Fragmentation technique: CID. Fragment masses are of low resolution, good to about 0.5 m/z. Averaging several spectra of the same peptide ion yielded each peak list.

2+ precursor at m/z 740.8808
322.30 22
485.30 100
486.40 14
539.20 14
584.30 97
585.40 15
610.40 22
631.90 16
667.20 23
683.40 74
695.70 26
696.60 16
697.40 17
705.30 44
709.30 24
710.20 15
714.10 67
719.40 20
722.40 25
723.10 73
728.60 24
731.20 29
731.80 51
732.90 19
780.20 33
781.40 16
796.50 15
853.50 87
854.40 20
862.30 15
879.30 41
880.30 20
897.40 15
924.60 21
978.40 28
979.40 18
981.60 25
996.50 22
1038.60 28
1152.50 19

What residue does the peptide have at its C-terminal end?
Arginine, symbol R.

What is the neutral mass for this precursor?
In daltons, 1479.747, from (m/z − 1.00728) × 2.

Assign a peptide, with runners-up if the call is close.
EAQNGGAGLVVYFR (prob. 99%)

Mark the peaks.
y2: 322.30
y3: 485.30
y3 M+1: 486.40
b6-H2O: 539.20
y4: 584.30
y4 M+1: 585.40
y5: 683.40
p-H2O 2+: 731.80
y6: 796.50
y7: 853.50
y7 M+1: 854.40
b10: 897.40
y8: 924.60
y9: 981.60
b11: 996.50
y10: 1038.60
y11: 1152.50

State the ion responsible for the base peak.
The peak at m/z 485.30 belongs to y3, i.e. the last 3 residues (YFR), charge 1+.

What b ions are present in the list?
b10 and b11.

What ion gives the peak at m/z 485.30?
For m/z 485.30, the assignment is y3: the last 3 residues (YFR), charge 1+.

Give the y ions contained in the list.
y2, y3, y4, y5, y6, y7, y8, y9, y10 and y11.